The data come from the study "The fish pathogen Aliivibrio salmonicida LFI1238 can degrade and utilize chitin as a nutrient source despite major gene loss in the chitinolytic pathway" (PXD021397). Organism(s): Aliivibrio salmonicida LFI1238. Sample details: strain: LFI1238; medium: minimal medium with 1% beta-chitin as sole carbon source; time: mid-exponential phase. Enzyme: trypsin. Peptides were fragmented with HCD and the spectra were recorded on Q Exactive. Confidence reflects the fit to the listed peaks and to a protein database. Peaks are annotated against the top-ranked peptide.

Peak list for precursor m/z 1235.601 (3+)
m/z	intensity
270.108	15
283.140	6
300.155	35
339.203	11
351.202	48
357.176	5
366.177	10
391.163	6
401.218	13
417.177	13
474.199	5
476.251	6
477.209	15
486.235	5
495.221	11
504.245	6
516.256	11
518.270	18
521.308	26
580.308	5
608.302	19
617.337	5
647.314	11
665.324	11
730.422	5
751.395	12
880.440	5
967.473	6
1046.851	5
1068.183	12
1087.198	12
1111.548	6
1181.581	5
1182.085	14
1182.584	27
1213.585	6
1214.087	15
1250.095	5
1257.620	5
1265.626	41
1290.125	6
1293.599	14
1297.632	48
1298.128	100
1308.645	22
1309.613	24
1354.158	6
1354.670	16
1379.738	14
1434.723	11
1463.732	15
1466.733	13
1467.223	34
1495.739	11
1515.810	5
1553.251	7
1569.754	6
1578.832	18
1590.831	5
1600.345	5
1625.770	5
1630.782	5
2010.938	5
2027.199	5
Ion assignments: internal GPN[Deamidated] at 270.108, internal GPQ at 283.140, b3 at 300.155, internal PQL at 339.203, y3 at 351.202, internal FGPN[Deamidated] at 417.177, a5 at 476.251, b5-18 at 486.235, internal PN[Deamidated]GPQ at 495.221, b5 at 504.245, internal MDRI at 516.256, y5 at 521.308, internal PN[Deamidated]GPQL at 608.302, y7 at 751.395, y8 at 880.440, y9 at 967.473, b11 at 1111.548, y21-64^2+ at 1181.581, y21-64^2+ isotope at 1182.085, y21-64^2+ 2nd isotope at 1182.584, y21^2+ at 1213.585, y21^2+ isotope at 1214.087, y23-64^2+ at 1265.626, y23^2+ at 1297.632, y23^2+ isotope at 1298.128, y12 at 1308.645, y24^2+ at 1354.158, y24^2+ isotope at 1354.670, y26-64^2+ at 1434.723, y26^2+ at 1466.733, y26^2+ isotope at 1467.223
Hits:
1) GELFGPN[Deamidated]GPQLPAPNM[Oxidation]LMMDRIPLMSETEGLFGK	0.20
2) GELFGPNGPQ[Deamidated]LPAPNM[Oxidation]LMMDRIPLMSETEGLFGK	0.15